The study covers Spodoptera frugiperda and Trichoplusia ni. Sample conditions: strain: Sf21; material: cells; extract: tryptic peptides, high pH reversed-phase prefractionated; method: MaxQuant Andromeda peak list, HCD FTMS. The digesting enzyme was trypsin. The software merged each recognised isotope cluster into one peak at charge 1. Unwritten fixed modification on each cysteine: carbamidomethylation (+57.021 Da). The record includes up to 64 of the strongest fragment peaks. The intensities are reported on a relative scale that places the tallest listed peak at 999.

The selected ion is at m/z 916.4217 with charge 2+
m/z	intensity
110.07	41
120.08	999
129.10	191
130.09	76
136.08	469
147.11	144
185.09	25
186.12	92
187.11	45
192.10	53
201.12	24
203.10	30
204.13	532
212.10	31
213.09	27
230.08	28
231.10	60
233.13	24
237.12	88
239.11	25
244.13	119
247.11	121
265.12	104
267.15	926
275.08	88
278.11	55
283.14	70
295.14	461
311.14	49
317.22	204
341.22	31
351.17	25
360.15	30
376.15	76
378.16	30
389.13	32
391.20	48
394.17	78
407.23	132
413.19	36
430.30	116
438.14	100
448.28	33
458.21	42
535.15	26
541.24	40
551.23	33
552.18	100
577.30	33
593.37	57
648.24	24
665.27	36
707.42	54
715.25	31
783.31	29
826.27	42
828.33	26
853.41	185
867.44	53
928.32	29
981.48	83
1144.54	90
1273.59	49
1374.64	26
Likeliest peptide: FFYTEYNCNYLIGK (confidence 99%)
Modifications: only the fixed ones; Monoisotopic mass: 1830.8287 Da; Precursor mass error: +0.1 ppm; Intensity explained: 80%; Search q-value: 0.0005; Measured neutral mass: 1830.829 Da; Order not fixed by the main ion series: none
Peak identities: F immonium (120.08), y1-H2O (129.10), y1-NH3 (130.09), Y immonium (136.08), y1 (147.11), y2-H2O (186.12), y2-NH3 (187.11), internal TE-CO (203.10), y2 (204.13), internal TE-H2O (213.09), internal TE (231.10), internal YT-CO (237.12), internal YT-H2O (247.11), internal YT (265.12), a2 (267.15), internal NC (275.08), internal YN (278.11), internal FY-CO (283.14), b2 (295.14), internal FY (311.14), y3 (317.22), internal NCN (389.13), internal NYL (391.20), y4 (430.30), internal YNC (438.14), b3 (458.21), internal CNYL (551.23), y5 (593.37), y6 (707.42), y7 (867.44), y8 (981.48), y9 (1144.54), y10 (1273.59), y11 (1374.64)